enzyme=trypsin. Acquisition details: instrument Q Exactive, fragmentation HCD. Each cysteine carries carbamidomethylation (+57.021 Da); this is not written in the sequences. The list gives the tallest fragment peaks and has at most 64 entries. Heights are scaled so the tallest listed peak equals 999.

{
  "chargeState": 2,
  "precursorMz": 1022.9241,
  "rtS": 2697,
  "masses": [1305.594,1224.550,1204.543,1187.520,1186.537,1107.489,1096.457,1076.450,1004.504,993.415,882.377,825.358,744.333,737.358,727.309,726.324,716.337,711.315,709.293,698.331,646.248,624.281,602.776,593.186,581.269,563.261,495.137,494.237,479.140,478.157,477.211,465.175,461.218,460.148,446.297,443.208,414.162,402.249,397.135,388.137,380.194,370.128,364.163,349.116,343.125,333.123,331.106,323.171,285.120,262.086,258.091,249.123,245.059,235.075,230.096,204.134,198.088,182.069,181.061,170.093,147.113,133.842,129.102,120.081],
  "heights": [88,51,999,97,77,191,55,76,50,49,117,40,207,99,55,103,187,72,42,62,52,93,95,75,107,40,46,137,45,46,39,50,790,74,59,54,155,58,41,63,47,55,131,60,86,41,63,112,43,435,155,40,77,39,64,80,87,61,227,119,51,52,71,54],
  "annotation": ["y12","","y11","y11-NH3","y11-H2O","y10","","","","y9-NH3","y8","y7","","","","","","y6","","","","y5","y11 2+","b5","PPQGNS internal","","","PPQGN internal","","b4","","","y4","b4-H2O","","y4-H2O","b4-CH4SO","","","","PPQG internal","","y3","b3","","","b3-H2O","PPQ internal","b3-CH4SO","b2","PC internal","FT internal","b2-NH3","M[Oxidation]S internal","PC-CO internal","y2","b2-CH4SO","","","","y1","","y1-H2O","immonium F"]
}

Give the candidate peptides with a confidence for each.
NM[Oxidation]SEDFTPPQGNSYPCGK - 0.99

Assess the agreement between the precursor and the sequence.
m/z (calc) = 1022.9224; error = +1.7 ppm.

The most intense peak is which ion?
The ion at m/z 1204.543 is y11, corresponding to the last 11 residues (PPQGNSYPCGK), charge 1+.

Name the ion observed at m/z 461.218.
The peak at m/z 461.218 is assigned to y4, which represents the last 4 residues (PCGK), charge 1+.

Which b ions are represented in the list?
b2, b3, b4 and b5.